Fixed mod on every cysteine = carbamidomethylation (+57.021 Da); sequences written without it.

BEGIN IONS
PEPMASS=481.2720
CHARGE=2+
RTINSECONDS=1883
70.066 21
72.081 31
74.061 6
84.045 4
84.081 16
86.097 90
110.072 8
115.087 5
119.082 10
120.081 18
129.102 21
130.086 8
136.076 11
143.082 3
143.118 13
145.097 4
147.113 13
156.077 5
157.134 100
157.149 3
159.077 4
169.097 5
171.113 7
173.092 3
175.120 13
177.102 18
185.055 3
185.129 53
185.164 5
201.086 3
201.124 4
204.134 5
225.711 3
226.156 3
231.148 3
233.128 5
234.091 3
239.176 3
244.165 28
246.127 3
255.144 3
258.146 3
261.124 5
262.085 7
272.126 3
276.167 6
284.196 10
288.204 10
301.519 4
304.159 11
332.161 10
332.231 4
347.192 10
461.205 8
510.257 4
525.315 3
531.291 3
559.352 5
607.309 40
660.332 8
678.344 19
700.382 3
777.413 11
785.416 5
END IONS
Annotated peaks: 147.11 [y1]; 347.19 [y3]; 510.26 [y4]; 607.31 [y5]; 304.16 [y5^2]; 678.34 [y6]; 777.41 [y7]; 185.13 [b2]; 284.20 [b3]; 129.10 [y1-H2O]; 130.09 [y1-NH3]; 258.15 [y2-H2O]; 660.33 [y6-H2O]; 157.13 [a2]; 143.12 [internal VA-CO]; 169.10 [internal AP]; 171.11 [internal VA]; 173.09 [internal AE-CO]; 201.09 [internal AE]; 233.13 [internal PY-CO]; 261.12 [internal PY]; 332.16 [internal APY]; 461.21 [internal PYAE]; 70.07 [imm. P]; 72.08 [imm. V]; 84.05 [imm. E-H2O]; 84.08 [imm. K-NH3]; 86.10 [imm. L/I]; 136.08 [imm. Y]
Candidate peptides:
1. ALVAPYAEK (0.99)
Molecular formula: C45H72N10O13
Theoretical neutral mass: 960.5280 Da
Intensity explained: 72%
Cleavages seen: 6 of 8
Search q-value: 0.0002
Precursor neutral mass: 960.529 Da
Order not fixed by the main ion series: A1-L2, A7-E8

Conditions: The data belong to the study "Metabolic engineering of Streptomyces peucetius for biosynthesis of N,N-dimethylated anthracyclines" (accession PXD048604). Biological source: Streptomyces peucetius subsp. caesius. Peptides were produced with trypsin as the protease. Measured on Q Exactive HF (HCD).